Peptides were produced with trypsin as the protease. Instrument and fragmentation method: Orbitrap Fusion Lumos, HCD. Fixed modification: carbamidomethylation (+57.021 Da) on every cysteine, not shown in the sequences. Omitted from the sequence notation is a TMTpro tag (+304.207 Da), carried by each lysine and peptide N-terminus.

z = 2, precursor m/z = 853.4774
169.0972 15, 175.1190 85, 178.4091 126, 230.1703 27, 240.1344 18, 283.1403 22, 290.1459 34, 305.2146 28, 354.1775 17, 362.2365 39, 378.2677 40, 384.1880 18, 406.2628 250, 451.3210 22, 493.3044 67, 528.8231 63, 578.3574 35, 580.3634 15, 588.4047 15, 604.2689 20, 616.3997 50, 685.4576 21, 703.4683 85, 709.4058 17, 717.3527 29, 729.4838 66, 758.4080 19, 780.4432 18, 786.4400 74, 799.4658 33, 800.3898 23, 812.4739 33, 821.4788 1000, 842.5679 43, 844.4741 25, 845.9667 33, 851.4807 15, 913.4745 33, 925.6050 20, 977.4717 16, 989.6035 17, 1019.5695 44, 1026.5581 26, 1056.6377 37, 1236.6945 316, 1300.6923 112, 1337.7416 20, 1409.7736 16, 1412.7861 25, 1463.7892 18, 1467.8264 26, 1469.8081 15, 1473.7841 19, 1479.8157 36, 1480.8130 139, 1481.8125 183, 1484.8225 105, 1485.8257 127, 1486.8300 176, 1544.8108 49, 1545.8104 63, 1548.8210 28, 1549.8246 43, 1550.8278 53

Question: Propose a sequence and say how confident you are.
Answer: TPLLLM[+15.9949]LGQEDR
Reliability: 0.99

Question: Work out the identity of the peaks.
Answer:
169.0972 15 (n/a), 175.1190 85 (y1), 178.4091 126 (n/a), 230.1703 27 (n/a), 240.1344 18 (n/a), 283.1403 22 (n/a), 290.1459 34 (y2), 305.2146 28 (cleaved tag), 354.1775 17 (n/a), 362.2365 39 (n/a), 378.2677 40 (a1), 384.1880 18 (n/a), 406.2628 250 (b1), 451.3210 22 (n/a), 493.3044 67 (n/a), 528.8231 63 (n/a), 578.3574 35 (n/a), 580.3634 15 (n/a), 588.4047 15 (a3), 604.2689 20 (y5), 616.3997 50 (b3), 685.4576 21 (n/a), 703.4683 85 (n/a), 709.4058 17 (n/a), 717.3527 29 (y6), 729.4838 66 (b4), 758.4080 19 (n/a), 780.4432 18 (n/a), 786.4400 74 (n/a), 799.4658 33 (n/a), 800.3898 23 (y7-CH4SO), 812.4739 33 (n/a), 821.4788 1000 (precursor-CH4SO^2), 842.5679 43 (b5), 844.4741 25 (precursor-H2O^2), 845.9667 33 (n/a), 851.4807 15 (n/a), 913.4745 33 (y8-CH4SO), 925.6050 20 (b6-CH4SO), 977.4717 16 (y8), 989.6035 17 (b6), 1019.5695 44 (n/a), 1026.5581 26 (y9-CH4SO), 1056.6377 37 (n/a), 1236.6945 316 (y11-CH4SO), 1300.6923 112 (y11), 1337.7416 20 (n/a), 1409.7736 16 (n/a), 1412.7861 25 (n/a), 1463.7892 18 (n/a), 1467.8264 26 (n/a), 1469.8081 15 (n/a), 1473.7841 19 (n/a), 1479.8157 36 (n/a), 1480.8130 139 (n/a), 1481.8125 183 (n/a), 1484.8225 105 (n/a), 1485.8257 127 (n/a), 1486.8300 176 (n/a), 1544.8108 49 (n/a), 1545.8104 63 (n/a), 1548.8210 28 (n/a), 1549.8246 43 (n/a), 1550.8278 53 (n/a)

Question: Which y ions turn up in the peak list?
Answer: y1, y2, y5, y6, y8 and y11.

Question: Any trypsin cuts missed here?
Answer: Count: 0.